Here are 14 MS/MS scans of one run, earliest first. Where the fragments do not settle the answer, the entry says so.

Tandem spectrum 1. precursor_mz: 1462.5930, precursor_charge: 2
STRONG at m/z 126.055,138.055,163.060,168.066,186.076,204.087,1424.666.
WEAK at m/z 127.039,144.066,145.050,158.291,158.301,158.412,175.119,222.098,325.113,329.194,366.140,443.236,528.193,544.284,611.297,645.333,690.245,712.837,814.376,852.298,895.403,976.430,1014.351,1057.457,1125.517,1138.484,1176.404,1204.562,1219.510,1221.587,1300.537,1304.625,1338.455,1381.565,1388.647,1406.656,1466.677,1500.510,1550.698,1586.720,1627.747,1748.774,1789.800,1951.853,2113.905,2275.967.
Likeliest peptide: LGEYN[+1702.5813]TTNPGR
Confidence: 0.90
Could also be: none
Chemical formula: C115H186N18O69; Stretches of unproven order: L1-N5, P9-G10
Peak assignments:
HexNAc fragment oxonium	138.055
HexNAc fragment oxonium	144.066
HexNAc-2H2O oxonium	168.066
y1	175.119
HexNAc-H2O oxonium	186.076
HexNAc oxonium	204.087
y3	329.194
HexHexNAc oxonium	366.140
y4	443.236
Hex2HexNAc oxonium	528.193
y5	544.284
Y0++	611.297
y6	645.333
Y1++	712.837
Y2++	814.376
Y3++	895.403
Y4++	976.430
Y5++	1057.457
Y0	1221.587
Y1	1424.666
Y2	1627.747
Y3	1789.800
Y4	1951.853
Y5	2113.905

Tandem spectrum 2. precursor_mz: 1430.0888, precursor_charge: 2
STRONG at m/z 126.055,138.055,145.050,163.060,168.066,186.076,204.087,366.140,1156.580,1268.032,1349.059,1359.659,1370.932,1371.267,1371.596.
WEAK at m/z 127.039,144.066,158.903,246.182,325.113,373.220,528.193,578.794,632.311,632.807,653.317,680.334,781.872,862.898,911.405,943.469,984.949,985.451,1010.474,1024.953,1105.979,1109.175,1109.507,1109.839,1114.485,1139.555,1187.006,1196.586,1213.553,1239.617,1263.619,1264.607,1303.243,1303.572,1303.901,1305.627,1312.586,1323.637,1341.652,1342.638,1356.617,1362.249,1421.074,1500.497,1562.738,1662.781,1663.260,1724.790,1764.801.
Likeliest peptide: N[+1702.5813]VTMNHVDVK
Confidence: 0.90
Could also be: none
Chemical formula: C112H187N17O66S; Stretches of unproven order: N1-V2, T3-D8
Peak assignments:
HexNAc fragment oxonium	138.055
HexNAc fragment oxonium	144.066
HexNAc-2H2O oxonium	168.066
HexNAc-H2O oxonium	186.076
HexNAc oxonium	204.087
y2	246.182
HexHexNAc oxonium	366.140
Hex2HexNAc oxonium	528.193
Y0++	578.794
Y1++	680.334
Y2++	781.872
Y3++	862.898
b8	911.405
y8	943.469
b9	1010.474
Y5++	1024.953
Y0	1156.580
Y1	1359.659
Y2	1562.738
Y3	1724.790

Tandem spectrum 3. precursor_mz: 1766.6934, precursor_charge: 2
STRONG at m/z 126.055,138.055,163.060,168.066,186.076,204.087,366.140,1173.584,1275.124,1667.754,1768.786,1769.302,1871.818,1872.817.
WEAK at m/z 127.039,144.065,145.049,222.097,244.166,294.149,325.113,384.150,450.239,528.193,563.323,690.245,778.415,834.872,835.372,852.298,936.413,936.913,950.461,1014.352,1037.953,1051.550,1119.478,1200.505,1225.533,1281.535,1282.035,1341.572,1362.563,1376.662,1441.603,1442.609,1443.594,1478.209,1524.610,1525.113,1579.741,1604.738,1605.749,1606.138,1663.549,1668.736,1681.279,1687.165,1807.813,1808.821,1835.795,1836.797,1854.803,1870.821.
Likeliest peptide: unknown

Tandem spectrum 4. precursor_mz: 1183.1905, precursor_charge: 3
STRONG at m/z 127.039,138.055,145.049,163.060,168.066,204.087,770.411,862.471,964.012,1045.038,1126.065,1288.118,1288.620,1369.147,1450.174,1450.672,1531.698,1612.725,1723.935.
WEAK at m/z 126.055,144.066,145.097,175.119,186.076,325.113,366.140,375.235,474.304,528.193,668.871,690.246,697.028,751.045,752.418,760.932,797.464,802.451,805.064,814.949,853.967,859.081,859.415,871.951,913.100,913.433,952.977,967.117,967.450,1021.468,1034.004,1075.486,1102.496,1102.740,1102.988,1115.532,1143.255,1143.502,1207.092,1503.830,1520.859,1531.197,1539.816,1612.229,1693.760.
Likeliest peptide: IAPQTN[+2026.6870]VSHVVTVR
Confidence: 0.90
Could also be: none
Chemical formula: C142H239N23O80; Stretches of unproven order: I1-A2, P3-V7, S8-V10, T12-V13
Peak assignments:
HexNAc fragment oxonium	138.055
HexNAc fragment oxonium	144.066
HexNAc-2H2O oxonium	168.066
y1	175.119
HexNAc-H2O oxonium	186.076
HexNAc oxonium	204.087
HexHexNAc oxonium	366.140
y3	375.235
y4	474.304
Hex2HexNAc oxonium	528.193
y12++	668.871
Y3+++	697.028
Y4+++	751.045
Y0++	760.932
y7	797.464
Y5+++	805.064
Y1++	862.471
Y2++	964.012
Y3++	1045.038
Y4++	1126.065
Y5++	1207.092
Y0	1520.859
Y1	1723.935

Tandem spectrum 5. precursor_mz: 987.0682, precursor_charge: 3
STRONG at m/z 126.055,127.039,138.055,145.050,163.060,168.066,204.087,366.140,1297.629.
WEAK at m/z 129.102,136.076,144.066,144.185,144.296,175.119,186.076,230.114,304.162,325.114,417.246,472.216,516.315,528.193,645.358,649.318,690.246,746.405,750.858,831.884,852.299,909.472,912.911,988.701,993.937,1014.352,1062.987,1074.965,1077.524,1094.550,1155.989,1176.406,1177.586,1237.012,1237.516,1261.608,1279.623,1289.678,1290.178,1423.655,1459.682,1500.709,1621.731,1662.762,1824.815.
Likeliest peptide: AN[+1864.6342]YTEVIER
Confidence: 0.90
Could also be: none
Chemical formula: C117H191N15O72; Stretches of unproven order: A1-N2
Peak assignments:
immonium Y	136.076
HexNAc fragment oxonium	138.055
HexNAc fragment oxonium	144.066
HexNAc-2H2O oxonium	168.066
y1	175.119
HexNAc-H2O oxonium	186.076
HexNAc oxonium	204.087
y2	304.162
HexHexNAc oxonium	366.140
y3	417.246
y4	516.315
Hex2HexNAc oxonium	528.193
y5	645.358
Y1++	649.318
y6	746.405
Y2++	750.858
Y3++	831.884
y7	909.472
Y4++	912.911
Y5++	993.937
Y0	1094.550
Y1	1297.629
Y2	1500.709
Y3	1662.762
Y4	1824.815

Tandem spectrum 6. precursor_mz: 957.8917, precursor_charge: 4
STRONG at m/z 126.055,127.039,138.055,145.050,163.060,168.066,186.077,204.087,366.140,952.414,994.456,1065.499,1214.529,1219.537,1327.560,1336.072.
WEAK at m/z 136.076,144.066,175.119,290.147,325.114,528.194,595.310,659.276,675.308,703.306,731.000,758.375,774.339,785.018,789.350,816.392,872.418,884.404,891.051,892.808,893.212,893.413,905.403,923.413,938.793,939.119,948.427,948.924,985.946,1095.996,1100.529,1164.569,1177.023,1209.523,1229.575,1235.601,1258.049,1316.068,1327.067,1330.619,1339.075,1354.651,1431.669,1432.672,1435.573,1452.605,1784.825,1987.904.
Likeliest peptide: ANYSNAVLYNNEEQR plus an N-glycan near 2043 Da; its composition is open, taking the precursor as the M+1 isotope peak
Confidence: 0.90
Could also be: none
Peak assignments:
immonium Y	136.076
HexNAc fragment oxonium	138.055
HexNAc fragment oxonium	144.066
HexNAc-2H2O oxonium	168.066
y1	175.119
HexNAc-H2O oxonium	186.077
HexNAc oxonium	204.087
HexHexNAc oxonium	366.140
Hex2HexNAc oxonium	528.194
y5	675.308
b7-NH3	703.306
Y2+++	731.000
Y3+++	785.018
y6	789.350
b8-NH3	816.392
y7	952.414
Y1++	994.456
y8	1065.499
Y2++	1095.996
y9	1164.569
Y3++	1177.023
y10	1235.601
Y4++	1258.049
Y5++	1339.075
Y0	1784.825
Y1	1987.904

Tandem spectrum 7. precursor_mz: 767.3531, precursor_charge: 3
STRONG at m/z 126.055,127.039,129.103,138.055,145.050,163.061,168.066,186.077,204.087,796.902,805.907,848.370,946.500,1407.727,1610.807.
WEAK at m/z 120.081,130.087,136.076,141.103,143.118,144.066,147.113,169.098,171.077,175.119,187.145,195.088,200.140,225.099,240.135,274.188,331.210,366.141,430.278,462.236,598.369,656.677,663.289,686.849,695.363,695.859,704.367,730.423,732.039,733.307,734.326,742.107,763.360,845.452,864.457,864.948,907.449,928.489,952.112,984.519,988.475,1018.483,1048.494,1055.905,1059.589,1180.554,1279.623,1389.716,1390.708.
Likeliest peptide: FSN[+892.3172]ITDNSVVGVR
Confidence: 0.90
Could also be: none
Chemical formula: C94H154N20O46; Stretches of unproven order: F1-N3, N7-V9
Peak assignments:
immonium F	120.081
HexNAc fragment oxonium	138.055
HexNAc fragment oxonium	144.066
HexNAc-2H2O oxonium	168.066
y1	175.119
HexNAc-H2O oxonium	186.077
HexNAc oxonium	204.087
y2	274.188
y3	331.210
HexHexNAc oxonium	366.141
y4	430.278
b4	462.236
y6-H2O	598.369
Y0++	704.367
y7	730.423
Y1++	805.907
y8	845.452
Y2++	907.449
y9-H2O	928.489
y9	946.500
Y3++	988.475
y10	1059.589
Y0	1407.727
Y1	1610.807

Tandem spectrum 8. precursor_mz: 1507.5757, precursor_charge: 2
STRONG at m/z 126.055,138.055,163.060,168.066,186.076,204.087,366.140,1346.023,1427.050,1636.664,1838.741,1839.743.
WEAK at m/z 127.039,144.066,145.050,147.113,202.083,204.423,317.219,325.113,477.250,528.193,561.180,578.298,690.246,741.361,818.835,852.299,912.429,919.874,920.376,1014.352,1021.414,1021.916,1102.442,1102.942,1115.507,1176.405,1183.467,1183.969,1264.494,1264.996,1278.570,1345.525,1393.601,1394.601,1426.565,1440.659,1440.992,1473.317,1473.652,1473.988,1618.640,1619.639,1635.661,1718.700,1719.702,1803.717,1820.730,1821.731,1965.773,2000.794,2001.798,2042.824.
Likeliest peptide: SNEDDYGN[+1378.4757]YTC[+57.0215]GLK
Confidence: 0.90
Could also be: none
Chemical formula: C119H184N20O68S; Stretches of unproven order: S1-N2, E3-D5, G7-N8, G12-L13
Peak assignments:
HexNAc fragment oxonium	138.055
HexNAc fragment oxonium	144.066
y1	147.113
HexNAc-2H2O oxonium	168.066
HexNAc-H2O oxonium	186.076
b2	202.083
HexNAc oxonium	204.087
y3	317.219
HexHexNAc oxonium	366.140
y4	477.250
Hex2HexNAc oxonium	528.193
b5	561.180
y5	578.298
y6	741.361
y8	912.429
Y1++	919.874
Y1++ 13C	920.376
Y2++	1021.414
Y3++	1102.442
Y4++	1183.467
Y5++	1264.494
Y0	1635.661
Y0 13C	1636.664
Y1	1838.741
Y1 13C	1839.743

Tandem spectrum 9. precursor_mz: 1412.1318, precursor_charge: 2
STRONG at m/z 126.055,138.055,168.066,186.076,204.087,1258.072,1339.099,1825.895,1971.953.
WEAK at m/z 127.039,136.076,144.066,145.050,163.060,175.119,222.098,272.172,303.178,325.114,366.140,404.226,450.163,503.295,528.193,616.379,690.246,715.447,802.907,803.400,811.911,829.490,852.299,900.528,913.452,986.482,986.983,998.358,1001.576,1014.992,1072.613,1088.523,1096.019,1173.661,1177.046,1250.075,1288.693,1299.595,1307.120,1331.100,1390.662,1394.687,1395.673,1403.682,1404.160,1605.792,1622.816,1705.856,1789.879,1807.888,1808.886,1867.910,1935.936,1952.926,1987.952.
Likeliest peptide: YGN[+1200.4280]DTATANVIVTGAR
Confidence: 0.90
Could also be: none
Chemical formula: C114H187N23O59; Stretches of unproven order: Y1-N3, G14-A15
Peak assignments:
immonium Y	136.076
HexNAc fragment oxonium	138.055
HexNAc fragment oxonium	144.066
HexNAc-2H2O oxonium	168.066
y1	175.119
HexNAc-H2O oxonium	186.076
HexNAc oxonium	204.087
y3	303.178
HexHexNAc oxonium	366.140
y4	404.226
b4	450.163
y5	503.295
Hex2HexNAc oxonium	528.193
y6	616.379
y7	715.447
Y0++	811.911
y8	829.490
y9	900.528
Y1++	913.452
Y1+Fuc++	986.482
Y1+Fuc++ 13C	986.983
y10	1001.576
Y2++	1014.992
y11	1072.613
Y3++	1096.019
y12	1173.661
Y4++	1177.046
Y5++	1258.072
y13	1288.693
Y0	1622.816
Y1	1825.895
Y1+Fuc	1971.953

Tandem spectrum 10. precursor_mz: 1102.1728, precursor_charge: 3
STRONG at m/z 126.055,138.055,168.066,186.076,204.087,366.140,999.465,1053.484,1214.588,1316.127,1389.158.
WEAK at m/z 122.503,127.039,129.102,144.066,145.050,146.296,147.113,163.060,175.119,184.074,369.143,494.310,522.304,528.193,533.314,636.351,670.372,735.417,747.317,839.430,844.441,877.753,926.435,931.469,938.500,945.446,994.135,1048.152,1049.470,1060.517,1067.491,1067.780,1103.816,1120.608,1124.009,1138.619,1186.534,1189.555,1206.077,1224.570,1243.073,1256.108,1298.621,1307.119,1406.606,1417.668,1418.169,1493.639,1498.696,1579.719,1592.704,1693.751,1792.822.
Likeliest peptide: LATVHN[+876.3223]VTVSGC[+57.0215]EESSSHC[+57.0215]ILK
Confidence: 0.90
Could also be: none
Chemical formula: C134H222N32O60S2; Stretches of unproven order: L1-H5, G11-C12, C19-L21
Peak assignments:
y1-H2O	129.102
HexNAc fragment oxonium	138.055
HexNAc fragment oxonium	144.066
y1	147.113
HexNAc-2H2O oxonium	168.066
HexNAc-H2O oxonium	186.076
HexNAc oxonium	204.087
HexHexNAc oxonium	366.140
a5	494.310
b5	522.304
Hex2HexNAc oxonium	528.193
y4	533.314
b6	636.351
y5	670.372
b7	735.417
y13++	747.317
y7	844.441
Y1+++	877.753
Y1+Fuc+++	926.435
y8	931.469
Y2+++	945.446
Y2+Fuc+++	994.135
Y3+++	999.465
Y4+++	1053.484
y9	1060.517
y10	1189.555
Y0++	1214.588
Y1++	1316.127
Y1+Fuc++	1389.158
y12	1406.606
Y2++	1417.668
Y2++ 13C	1418.169
y13	1493.639
Y3++	1498.696
Y4++	1579.719
y14	1592.704
y15	1693.751
y16	1792.822

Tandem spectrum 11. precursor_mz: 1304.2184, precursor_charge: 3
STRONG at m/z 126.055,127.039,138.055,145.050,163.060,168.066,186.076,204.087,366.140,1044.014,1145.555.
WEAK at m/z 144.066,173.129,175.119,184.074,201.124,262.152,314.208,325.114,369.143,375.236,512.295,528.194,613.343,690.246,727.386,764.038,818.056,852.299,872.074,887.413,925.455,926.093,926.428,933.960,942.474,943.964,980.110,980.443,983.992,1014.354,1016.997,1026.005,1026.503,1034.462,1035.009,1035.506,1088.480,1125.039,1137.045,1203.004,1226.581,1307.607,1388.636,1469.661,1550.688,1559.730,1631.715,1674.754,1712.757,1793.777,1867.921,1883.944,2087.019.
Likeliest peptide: TVIVDNNTWNNTHISR plus an N-glycan of composition HexNAc2Hex10 (+2026.687 Da), site not determined
Confidence: 0.90
Could also be: none
Peak assignments:
HexNAc fragment oxonium	138.055
HexNAc fragment oxonium	144.066
HexNAc-2H2O oxonium	168.066
a2	173.129
y1	175.119
HexNAc-H2O oxonium	186.076
b2	201.124
HexNAc oxonium	204.087
y2	262.152
b3	314.208
HexHexNAc oxonium	366.140
y3	375.236
y4	512.295
Hex2HexNAc oxonium	528.194
y5	613.343
y6	727.386
Y2+++	764.038
Y3+++	818.056
Y4+++	872.074
Y5+++	926.093
Y5+++ 13C	926.428
Y0++	942.474
Y1++	1044.014
Y2++	1145.555
Y3++	1226.581
Y4++	1307.607
Y5++	1388.636
Y0	1883.944
Y1	2087.019

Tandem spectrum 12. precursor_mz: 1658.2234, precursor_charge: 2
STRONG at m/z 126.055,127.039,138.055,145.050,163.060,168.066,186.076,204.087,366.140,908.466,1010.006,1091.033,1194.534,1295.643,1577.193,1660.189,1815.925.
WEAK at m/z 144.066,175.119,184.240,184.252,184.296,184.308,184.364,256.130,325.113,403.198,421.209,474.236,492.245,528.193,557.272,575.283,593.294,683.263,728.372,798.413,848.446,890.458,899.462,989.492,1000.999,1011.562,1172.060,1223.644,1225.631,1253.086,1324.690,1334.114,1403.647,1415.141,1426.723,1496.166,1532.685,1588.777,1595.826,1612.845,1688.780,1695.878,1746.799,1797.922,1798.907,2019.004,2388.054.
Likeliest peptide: ATTFATPDAIVHVN[+1702.5813]R
Confidence: 0.90
Could also be: none
Chemical formula: C135H219N23O72; Stretches of unproven order: A1-F4, P7-I10, V11-H12
Peak assignments:
HexNAc fragment oxonium	138.055
HexNAc fragment oxonium	144.066
HexNAc-2H2O oxonium	168.066
y1	175.119
HexNAc-H2O oxonium	186.076
HexNAc oxonium	204.087
b3-H2O	256.130
HexHexNAc oxonium	366.140
b4-H2O	403.198
b4	421.209
b5-H2O	474.236
b5	492.245
Hex2HexNAc oxonium	528.193
b6-H2O	575.283
b6	593.294
Y1++	908.466
b10	989.492
Y2++	1010.006
Y3++	1091.033
Y4++	1172.060
b12	1225.631
Y5++	1253.086
b13	1324.690
Y0	1612.845
Y1	1815.925
Y2	2019.004

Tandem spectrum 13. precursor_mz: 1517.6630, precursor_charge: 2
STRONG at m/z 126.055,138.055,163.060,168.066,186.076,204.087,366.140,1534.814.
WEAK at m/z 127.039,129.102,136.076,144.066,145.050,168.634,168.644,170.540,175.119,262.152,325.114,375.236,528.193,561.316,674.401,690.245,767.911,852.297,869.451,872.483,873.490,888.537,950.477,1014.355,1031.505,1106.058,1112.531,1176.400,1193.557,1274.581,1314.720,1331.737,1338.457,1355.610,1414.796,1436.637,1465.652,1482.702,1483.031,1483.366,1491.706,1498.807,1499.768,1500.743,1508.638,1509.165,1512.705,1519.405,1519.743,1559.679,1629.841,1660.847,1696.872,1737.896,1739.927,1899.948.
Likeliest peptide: LSN[+1702.5813]ETLIWISR
Confidence: 0.90
Could also be: none
Chemical formula: C124H204N18O68; Stretches of unproven order: L1-E4, T5-L6
Peak assignments:
HexNAc fragment oxonium	138.055
HexNAc fragment oxonium	144.066
HexNAc-2H2O oxonium	168.066
y1	175.119
HexNAc-H2O oxonium	186.076
HexNAc oxonium	204.087
y2	262.152
HexHexNAc oxonium	366.140
y3	375.236
Hex2HexNAc oxonium	528.193
y4	561.316
y5	674.401
Y1++	767.911
Y2++	869.451
y7	888.537
Y3++	950.477
Y4++	1031.505
Y5++	1112.531
Y0	1331.737
Y1	1534.814
Y2	1737.896
Y3	1899.948

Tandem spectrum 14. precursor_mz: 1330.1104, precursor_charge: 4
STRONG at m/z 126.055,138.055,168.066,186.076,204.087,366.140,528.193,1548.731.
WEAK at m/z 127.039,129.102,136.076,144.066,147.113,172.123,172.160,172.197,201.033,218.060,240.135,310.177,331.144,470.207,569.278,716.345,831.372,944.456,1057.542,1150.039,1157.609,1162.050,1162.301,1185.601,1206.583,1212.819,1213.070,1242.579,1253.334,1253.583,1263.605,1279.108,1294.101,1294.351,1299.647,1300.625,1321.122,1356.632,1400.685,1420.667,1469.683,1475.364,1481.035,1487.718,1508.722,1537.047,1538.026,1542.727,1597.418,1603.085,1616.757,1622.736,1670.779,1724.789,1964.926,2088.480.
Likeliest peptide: GC[+57.0215]ISSVLQGVRPC[+57.0215]VGNEYANHINDAQN[+876.3223]STNQLIDFVC[+57.0215]YK
Confidence: 0.90
Could also be: none
Chemical formula: C222H350N58O87S3; Stretches of unproven order: G1-C2, S4-R11, P12-H21
Peak assignments:
y1-H2O	129.102
immonium Y	136.076
HexNAc fragment oxonium	138.055
HexNAc fragment oxonium	144.066
y1	147.113
HexNAc-2H2O oxonium	168.066
HexNAc-H2O oxonium	186.076
HexNAc oxonium	204.087
b2	218.060
y2	310.177
b3	331.144
HexHexNAc oxonium	366.140
y3	470.207
Hex2HexNAc oxonium	528.193
y4	569.278
y5	716.345
y6	831.372
y7	944.456
y8	1057.542
b21++	1150.039
b11	1157.609
y9	1185.601
b22++	1206.583
b34+++	1242.579
b23++	1263.605
y10	1299.647
b24++	1321.122
b25++	1356.632
y11	1400.685
b26++	1420.667
Y0+++	1481.035
y12	1487.718
Y1+++	1548.731
Y1+Fuc+++	1597.418

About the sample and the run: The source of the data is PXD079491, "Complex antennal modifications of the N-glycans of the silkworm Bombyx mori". The sample comes from Bombyx mori. Experimental condition: extract: HILIC glycopeptide enrichment, trypsin in-solution digest. The proteins underwent trypsin digestion. Acquired on Q Exactive HF with HCD.